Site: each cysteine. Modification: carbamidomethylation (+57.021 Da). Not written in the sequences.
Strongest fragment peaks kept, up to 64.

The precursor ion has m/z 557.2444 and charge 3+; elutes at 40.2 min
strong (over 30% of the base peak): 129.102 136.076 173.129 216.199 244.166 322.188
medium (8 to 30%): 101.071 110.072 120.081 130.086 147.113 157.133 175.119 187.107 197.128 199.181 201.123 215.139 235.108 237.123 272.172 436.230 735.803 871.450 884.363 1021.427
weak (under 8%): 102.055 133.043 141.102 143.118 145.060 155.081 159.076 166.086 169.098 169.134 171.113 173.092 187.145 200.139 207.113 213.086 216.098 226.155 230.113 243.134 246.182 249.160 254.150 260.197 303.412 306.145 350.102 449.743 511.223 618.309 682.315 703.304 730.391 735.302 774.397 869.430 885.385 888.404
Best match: SLSDM[+15.9949]VHSDTSGDFR
Confidence: fairly confident, 90%
Modifications: oxidation on M5
Elemental formula: C67H104N20O28S
Calculated mass: 1668.7050 Da
Precursor error: +3.8 ppm
Intensity explained: 32%
Bond coverage: 5 of 14
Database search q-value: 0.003
Species: Mus musculus
Fragment assignments: a2 = 173.129, y2 = 322.188, b2 = 201.123, y1 = 175.119, imm F = 120.081, imm H = 110.072, y9 = 1021.427, y13^2 isotope = 735.803, y13-CH4SO^2 = 703.304, int SDM[+15.9949] = 350.102, y9^2 = 511.223, y13^2 = 735.302, y6 = 682.315

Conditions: The study's record names Homo sapiens and Mus musculus. Proteins were subjected to digestion with trypsin. The data were collected using HCD fragmentation.